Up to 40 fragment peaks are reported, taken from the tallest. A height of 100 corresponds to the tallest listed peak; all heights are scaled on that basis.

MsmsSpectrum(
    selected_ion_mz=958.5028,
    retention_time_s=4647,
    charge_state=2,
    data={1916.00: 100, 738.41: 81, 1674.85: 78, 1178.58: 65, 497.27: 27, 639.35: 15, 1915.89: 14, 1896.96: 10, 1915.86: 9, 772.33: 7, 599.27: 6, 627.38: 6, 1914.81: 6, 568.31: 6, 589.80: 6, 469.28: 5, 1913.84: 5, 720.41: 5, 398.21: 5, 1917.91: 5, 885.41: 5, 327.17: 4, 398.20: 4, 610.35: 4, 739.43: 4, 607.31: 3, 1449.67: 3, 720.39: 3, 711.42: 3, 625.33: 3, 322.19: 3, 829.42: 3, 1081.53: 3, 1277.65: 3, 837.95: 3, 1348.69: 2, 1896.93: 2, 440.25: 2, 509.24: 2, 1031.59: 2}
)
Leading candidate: LQPTQAVPPVIGDYDFR
Match probability: 99%
Mods: none
Theoretical neutral mass: 1914.9840 Da
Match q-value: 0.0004
Termini: one end was not made by the enzyme
Fragment annotation: y2 at 322.19, internal QPT at 327.17, internal PTQA at 398.21, b4 at 440.25, internal PTQAV at 497.27, b5 at 568.31, y10 2+ at 589.80, b6 at 639.35, b7-H2O at 720.41, b7 at 738.41, y6 at 772.33, y15-NH3 2+ at 829.42, y7 at 885.41, b10 at 1031.59, y9 at 1081.53, y10 at 1178.58, y11 at 1277.65, y12 at 1348.69, y15 at 1674.85, p at 1916.00

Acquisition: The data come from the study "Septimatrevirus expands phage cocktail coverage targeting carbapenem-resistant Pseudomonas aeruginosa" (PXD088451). Digest: trypsin. The experiment used timsTOF HT as its mass spectrometer.